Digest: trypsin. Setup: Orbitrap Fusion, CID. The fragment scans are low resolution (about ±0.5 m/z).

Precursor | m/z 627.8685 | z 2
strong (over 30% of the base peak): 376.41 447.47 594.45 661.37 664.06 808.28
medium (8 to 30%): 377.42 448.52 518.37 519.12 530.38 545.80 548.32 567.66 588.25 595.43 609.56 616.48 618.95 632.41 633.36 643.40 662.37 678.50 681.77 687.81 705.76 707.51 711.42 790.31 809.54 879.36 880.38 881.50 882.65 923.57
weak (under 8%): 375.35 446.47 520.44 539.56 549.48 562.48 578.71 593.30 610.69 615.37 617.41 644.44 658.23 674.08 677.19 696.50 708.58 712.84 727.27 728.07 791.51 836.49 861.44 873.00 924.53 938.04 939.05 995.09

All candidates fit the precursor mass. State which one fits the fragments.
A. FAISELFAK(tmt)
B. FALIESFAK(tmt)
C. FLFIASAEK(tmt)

A, which is FAISELFAK(tmt). Matched b and y ions stand at 11 for A, 9 for B and 2 for C.

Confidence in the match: very strong
Peak labels: {"y2": 447.47, "y1": 376.41, "y3": 594.45, "b6": 661.37, "precursor-H2O++": 618.95, "y4": 707.51, "b8": 879.36, "y3 iso1": 595.43, "b5": 548.32, "y7++": 519.12, "y1 iso1": 377.42, "y6": 923.57, "b5-H2O": 530.38, "b6-H2O": 643.40, "y2 iso1": 448.52, "b8 iso1": 880.38, "b6 iso1": 662.37, "y5": 836.49, "y4 iso1": 708.58, "b8-H2O": 861.44, "y6 iso1": 924.53, "b6-H2O iso1": 644.44, "b5 iso1": 549.48}